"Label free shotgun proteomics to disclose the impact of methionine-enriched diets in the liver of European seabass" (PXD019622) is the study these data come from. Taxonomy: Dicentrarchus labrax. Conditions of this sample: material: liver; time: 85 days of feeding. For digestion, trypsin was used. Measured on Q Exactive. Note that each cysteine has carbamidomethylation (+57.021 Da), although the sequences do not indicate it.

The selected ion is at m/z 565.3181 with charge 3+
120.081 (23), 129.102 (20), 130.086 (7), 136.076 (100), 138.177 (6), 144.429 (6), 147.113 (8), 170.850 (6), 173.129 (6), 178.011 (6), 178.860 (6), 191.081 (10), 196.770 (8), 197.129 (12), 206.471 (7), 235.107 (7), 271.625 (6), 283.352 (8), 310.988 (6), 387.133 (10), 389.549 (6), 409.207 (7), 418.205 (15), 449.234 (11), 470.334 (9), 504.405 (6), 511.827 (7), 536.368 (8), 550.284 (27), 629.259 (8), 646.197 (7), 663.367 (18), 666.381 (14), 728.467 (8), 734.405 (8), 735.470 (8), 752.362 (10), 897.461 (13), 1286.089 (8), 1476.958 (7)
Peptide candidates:
1) QIVLETLYALTSNTK	high, 90%
Formula: C76H128N18O25
Theoretical neutral mass: 1692.9298 Da
Share of listed intensity explained: 49%
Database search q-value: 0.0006
Neutral mass: 1692.932 Da
Peak identities: 147.113 = y1, 449.234 = y4, 550.284 = y5, 663.367 = y6, 734.405 = y7, 897.461 = y8, 129.102 = y1-18, 130.086 = y1-17, 666.381 = b6-18, 235.107 = YA internal, 136.076 = immonium Y